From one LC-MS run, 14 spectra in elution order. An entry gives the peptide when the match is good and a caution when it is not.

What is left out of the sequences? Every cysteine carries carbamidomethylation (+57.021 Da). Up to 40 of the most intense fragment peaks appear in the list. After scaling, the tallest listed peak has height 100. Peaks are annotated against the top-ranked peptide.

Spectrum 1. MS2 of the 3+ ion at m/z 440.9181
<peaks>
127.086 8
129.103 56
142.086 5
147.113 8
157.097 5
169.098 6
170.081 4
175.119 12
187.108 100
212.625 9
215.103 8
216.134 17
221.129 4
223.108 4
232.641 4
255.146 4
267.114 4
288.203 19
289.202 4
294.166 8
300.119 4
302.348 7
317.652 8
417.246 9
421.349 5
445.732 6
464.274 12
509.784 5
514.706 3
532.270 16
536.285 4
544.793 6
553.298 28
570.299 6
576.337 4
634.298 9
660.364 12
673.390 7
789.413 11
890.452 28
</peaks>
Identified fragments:
129.103	y(1)-H2O
147.113	y(1)
232.641	b(4)(2+)
294.166	b(2)
464.274	b(4)
576.337	y(5)
673.390	y(6)
Best hit: RHLGPSPSDVKK (confidence 90%)
Elemental formula: C57H97N19O17
Theoretical neutral mass: 1319.7310 Da
Precursor error: +1.1 ppm
Cleavages seen: 5 of 11
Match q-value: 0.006
Order not fixed by the main ion series: R1-H2, L3-G4, P5-S6, S8-K11

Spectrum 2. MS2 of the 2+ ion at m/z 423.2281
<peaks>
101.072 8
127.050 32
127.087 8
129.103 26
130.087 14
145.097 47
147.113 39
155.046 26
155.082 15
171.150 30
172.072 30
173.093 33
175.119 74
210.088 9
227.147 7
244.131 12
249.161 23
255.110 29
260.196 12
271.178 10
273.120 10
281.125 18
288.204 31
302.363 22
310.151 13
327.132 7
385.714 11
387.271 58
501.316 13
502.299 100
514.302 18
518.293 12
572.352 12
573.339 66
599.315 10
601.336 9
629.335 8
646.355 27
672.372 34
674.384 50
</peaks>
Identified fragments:
155.046	b(2)-NH3
172.072	b(2)
175.119	y(1)
255.110	b(3)-H2O
271.178	y(2)-NH3
273.120	b(3)
288.204	y(2)
385.714	y(7)-H2O(2+)
573.339	y(5)
674.384	y(6)
Best hit: GNTGDILR (confidence 95%)
Elemental formula: C34H60N12O13
Theoretical neutral mass: 844.4403 Da
Precursor error: +1.6 ppm
Cleavages seen: 4 of 7
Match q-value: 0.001
Order not fixed by the main ion series: G1-N2, G4-I6

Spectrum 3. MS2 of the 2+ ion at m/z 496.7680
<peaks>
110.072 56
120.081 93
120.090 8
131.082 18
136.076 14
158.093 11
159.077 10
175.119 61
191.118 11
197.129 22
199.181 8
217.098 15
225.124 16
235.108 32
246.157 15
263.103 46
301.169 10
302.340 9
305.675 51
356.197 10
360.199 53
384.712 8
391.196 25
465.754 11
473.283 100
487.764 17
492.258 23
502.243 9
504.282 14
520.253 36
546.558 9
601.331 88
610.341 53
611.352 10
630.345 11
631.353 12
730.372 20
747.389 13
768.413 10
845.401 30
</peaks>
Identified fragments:
110.072	H immonium
131.082	int GT-CO
158.093	y(1)-NH3
159.077	int GT
175.119	y(1)
197.129	a(2)
225.124	b(2)
246.157	y(2)
305.675	y(5)(2+)
356.197	y(6)(2+)
360.199	y(3)
384.712	y(7)(2+)
473.283	y(4)
487.764	prec-H2O(2+)
492.258	a(5)
502.243	b(5)-H2O
520.253	b(5)
610.341	y(5)
768.413	y(7)
Best hit: (-17.03)-QLGTHLNAR (confidence 99%)
Elemental formula: C42H69N15O13
Theoretical neutral mass: 991.5199 Da
Precursor error: +1.5 ppm
Cleavages seen: 7 of 8
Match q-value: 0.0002
Order not fixed by the main ion series: Q1-L2

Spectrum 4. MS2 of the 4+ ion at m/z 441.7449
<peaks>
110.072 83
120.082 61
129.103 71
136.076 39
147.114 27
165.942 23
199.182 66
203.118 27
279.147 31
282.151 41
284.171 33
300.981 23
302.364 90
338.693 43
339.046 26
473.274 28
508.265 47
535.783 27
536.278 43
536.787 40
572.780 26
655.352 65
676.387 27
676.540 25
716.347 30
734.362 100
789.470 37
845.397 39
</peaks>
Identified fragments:
110.072	H immonium
129.103	y(1)-H2O
147.114	y(1)
284.171	y(2)
338.693	b(7)(2+)
508.265	y(4)
536.278	y(9)-NH3(2+)
676.387	b(7)
716.347	y(6)-H2O
734.362	y(6)
789.470	b(8)
845.397	y(7)-NH3
Best hit: LPAGIHSLIQPESHHK (confidence 90%)
Elemental formula: C79H126N24O22
Theoretical neutral mass: 1762.9479 Da
Precursor error: +1.5 ppm
Cleavages seen: 6 of 15
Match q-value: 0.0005
Order not fixed by the main ion series: L1-S7, I9-Q10, P11-E12, S13-H14

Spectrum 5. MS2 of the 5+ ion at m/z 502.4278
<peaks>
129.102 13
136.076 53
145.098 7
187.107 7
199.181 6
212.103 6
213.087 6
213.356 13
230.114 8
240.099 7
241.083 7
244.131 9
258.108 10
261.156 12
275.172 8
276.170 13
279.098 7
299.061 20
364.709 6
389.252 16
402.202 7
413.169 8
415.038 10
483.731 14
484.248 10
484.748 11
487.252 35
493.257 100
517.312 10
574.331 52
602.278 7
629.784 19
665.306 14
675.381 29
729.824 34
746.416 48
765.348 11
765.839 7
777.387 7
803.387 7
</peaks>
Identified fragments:
129.102	y(1)-H2O
136.076	Y immonium
244.131	y(4)(2+)
261.156	y(2)
402.202	b(7)(2+)
483.731	b(8)(2+)
487.252	y(4)
602.278	y(5)
629.784	b(10)(2+)
665.306	b(11)(2+)
729.824	b(12)(2+)
765.348	b(13)(2+)
803.387	b(7)
Best hit: RSHGEVHYYEAEAYDVDPENK (confidence 90%)
Elemental formula: C109H154N30O39
Theoretical neutral mass: 2507.0989 Da
Precursor error: +1.5 ppm
Cleavages seen: 9 of 20
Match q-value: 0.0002
Order not fixed by the main ion series: R1-H7, Y9-E10, Y14-V16, P18-E19, N20-K21

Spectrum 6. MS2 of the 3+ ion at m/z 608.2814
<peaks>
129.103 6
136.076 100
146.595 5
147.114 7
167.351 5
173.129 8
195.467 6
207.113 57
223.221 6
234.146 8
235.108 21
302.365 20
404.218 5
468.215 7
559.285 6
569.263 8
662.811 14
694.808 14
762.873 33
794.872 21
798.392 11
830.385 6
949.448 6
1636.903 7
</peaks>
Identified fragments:
129.103	y(1)-H2O
136.076	Y immonium
147.114	y(1)
207.113	a(2)
234.146	y(2)
235.108	b(2)
404.218	y(4)-CH4SO
468.215	y(4)
569.263	y(5)
662.811	y(12)-CH4SO(2+)
694.808	y(12)(2+)
762.873	y(14)-CH4SO(2+)
794.872	y(14)(2+)
798.392	y(15)-CH4SO(2+)
830.385	y(15)(2+)
Best hit: YASLSDRFQDATSM(+15.99)SK (confidence 90%)
Elemental formula: C76H119N21O29S
Theoretical neutral mass: 1821.8203 Da
Precursor error: +1.1 ppm
Cleavages seen: 7 of 15
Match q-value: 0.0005
Order not fixed by the main ion series: S3-L4, S5-A11, S13-M14

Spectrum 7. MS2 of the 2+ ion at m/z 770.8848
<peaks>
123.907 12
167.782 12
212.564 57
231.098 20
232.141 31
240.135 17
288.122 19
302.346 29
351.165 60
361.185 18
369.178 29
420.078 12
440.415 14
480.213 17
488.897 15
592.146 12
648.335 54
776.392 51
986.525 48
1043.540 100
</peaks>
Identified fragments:
231.098	int TE
232.141	y(2)
240.135	a(3)
288.122	int TEG
351.165	b(4)-H2O
361.185	y(3)
369.178	b(4)
480.213	b(5)-H2O
648.335	y(6)
776.392	y(7)
986.525	y(9)
1043.540	y(10)
Best hit: (-17.03)-QGVTEGPIQTSVEGR (confidence 99%)
Elemental formula: C64H105N19O25
Theoretical neutral mass: 1539.7529 Da
Precursor error: +1.4 ppm
Cleavages seen: 7 of 14
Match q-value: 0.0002
Order not fixed by the main ion series: Q1-T4, P7-I8, T10-V12, G14-R15

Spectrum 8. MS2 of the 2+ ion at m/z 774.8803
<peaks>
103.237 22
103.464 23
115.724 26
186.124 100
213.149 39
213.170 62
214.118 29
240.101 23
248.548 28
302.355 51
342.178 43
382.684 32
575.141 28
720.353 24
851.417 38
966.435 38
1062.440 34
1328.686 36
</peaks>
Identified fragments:
186.124	a(2)
214.118	b(2)
342.178	b(3)
851.417	y(7)
966.435	y(8)
Best hit: NVQQLDMCTALQK (confidence 90%)
Elemental formula: C63H109N19O22S2
Theoretical neutral mass: 1547.7436 Da
Precursor error: +1.6 ppm
Cleavages seen: 4 of 12
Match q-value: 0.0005
Order not fixed by the main ion series: N1-V2, Q4-L5, M7-K13

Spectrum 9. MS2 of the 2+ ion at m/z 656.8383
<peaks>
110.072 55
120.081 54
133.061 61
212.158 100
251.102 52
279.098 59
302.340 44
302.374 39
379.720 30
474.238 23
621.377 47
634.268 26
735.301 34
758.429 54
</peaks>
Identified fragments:
110.072	H immonium
251.102	a(2)
279.098	b(2)
379.720	y(6)(2+)
621.377	y(5)
758.429	y(6)
Best hit: DYLYHIYGLR (confidence 90%)
Elemental formula: C63H89N15O16
Theoretical neutral mass: 1311.6612 Da
Precursor error: +0.7 ppm
Cleavages seen: 3 of 9
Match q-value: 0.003
Order not fixed by the main ion series: D1-Y2, L3-Y4, I6-R10

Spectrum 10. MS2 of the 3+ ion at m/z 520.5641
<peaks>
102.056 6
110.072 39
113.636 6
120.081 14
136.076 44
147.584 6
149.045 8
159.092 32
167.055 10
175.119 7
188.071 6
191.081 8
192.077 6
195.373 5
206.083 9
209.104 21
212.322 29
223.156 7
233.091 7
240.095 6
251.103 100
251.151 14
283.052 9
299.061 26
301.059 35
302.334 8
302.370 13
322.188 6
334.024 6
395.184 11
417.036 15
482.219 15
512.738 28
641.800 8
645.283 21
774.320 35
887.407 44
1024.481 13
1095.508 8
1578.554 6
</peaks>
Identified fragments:
102.056	E immonium
110.072	H immonium
120.081	F immonium
136.076	Y immonium
159.092	W immonium
175.119	y(1)
209.104	int AH
223.156	int HL-CO
251.103	a(2)
251.151	int HL
322.188	int AHL
395.184	int WAH
482.219	y(3)
512.738	y(7)(2+)
645.283	y(4)
774.320	y(5)
887.407	y(6)
1024.481	y(7)
1095.508	y(8)
Best hit: DYWAHLEYFCR (confidence 99%)
Elemental formula: C73H94N18O19S
Theoretical neutral mass: 1558.6663 Da
Precursor error: +2.6 ppm
Cleavages seen: 7 of 10
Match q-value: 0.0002
Order not fixed by the main ion series: D1-W3, F9-C10

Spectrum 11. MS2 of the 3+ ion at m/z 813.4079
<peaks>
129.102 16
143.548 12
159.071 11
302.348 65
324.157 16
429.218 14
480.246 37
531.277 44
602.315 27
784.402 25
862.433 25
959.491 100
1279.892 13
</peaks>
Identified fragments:
129.102	y(1)-H2O
324.157	int PPE
480.246	y(9)(2+)
531.277	y(5)
602.315	y(6)
784.402	b(8)
862.433	y(8)
959.491	y(9)
Best hit: LGPLQGSMPPELVCPPYAPGETK (confidence 60%)

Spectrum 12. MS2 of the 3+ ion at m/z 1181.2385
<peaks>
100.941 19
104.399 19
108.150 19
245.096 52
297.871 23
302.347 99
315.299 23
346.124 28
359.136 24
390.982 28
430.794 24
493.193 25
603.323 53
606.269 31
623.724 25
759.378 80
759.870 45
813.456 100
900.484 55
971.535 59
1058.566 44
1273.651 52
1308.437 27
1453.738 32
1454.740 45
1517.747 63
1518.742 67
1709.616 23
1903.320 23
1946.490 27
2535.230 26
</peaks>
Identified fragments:
245.096	int PM(+15.99)
346.124	b(3)
359.136	int PM(+15.99)N
493.193	b(4)
603.323	y(6)
606.269	b(5)
759.378	y(15)(2+)
813.456	y(8)
900.484	y(9)
971.535	y(10)
1058.566	y(11)
1273.651	y(13)
1453.738	y(15)-CH4SO
1454.740	y(15)-CH4SO iso1
1517.747	y(15)
1518.742	y(15) iso1
Best hit: SEEFLSDMFGILQSQNVVPM(+15.99)NTSASPISGGNLR (confidence 90%)
Elemental formula: C151H241N41O53S2
Theoretical neutral mass: 3540.6865 Da
Precursor error: +2.0 ppm
Cleavages seen: 10 of 32
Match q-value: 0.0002
Order not fixed by the main ion series: S1-E3, S6-V18, P19-M20, N21-T22, P26-I27, S28-R33

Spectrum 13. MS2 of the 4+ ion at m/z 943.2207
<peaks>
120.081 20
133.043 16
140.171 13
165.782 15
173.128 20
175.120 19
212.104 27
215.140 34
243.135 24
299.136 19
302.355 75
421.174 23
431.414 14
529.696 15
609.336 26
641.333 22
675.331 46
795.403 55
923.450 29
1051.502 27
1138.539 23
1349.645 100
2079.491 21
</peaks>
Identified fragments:
120.081	F immonium
133.043	C(cam) immonium
175.120	y(1)
212.104	int PN
215.140	a(2)
243.135	b(2)
299.136	int PNS
421.174	int TGFD
609.336	y(5)
675.331	y(13)(2+)
795.403	y(7)
923.450	y(8)
1051.502	y(10)
1138.539	y(11)
1349.645	y(13)
Best hit: ELITSLEKDLCSITGFDGISLQPNSGAQGEYTGLR (confidence 60%)

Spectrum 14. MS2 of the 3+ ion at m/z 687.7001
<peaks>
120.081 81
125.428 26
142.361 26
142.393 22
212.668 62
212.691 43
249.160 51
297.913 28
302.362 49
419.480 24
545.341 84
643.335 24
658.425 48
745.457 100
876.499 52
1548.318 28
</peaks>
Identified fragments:
120.081	F immonium
249.160	a(2)
545.341	y(5)
658.425	y(6)
745.457	y(7)
876.499	y(8)
Best hit: YIAGSAGTFGLFMSIGSIIR (confidence 60%)

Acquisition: Sample organism: Saccharomyces cerevisiae. Conditions of this sample: material: isolated mitochondria; extract: digitonin-solubilised protein complexes, blue native gel slice; fraction: gel slice 113. Digestion of the proteins employed trypsin. Instrument: Orbitrap Exploris 480.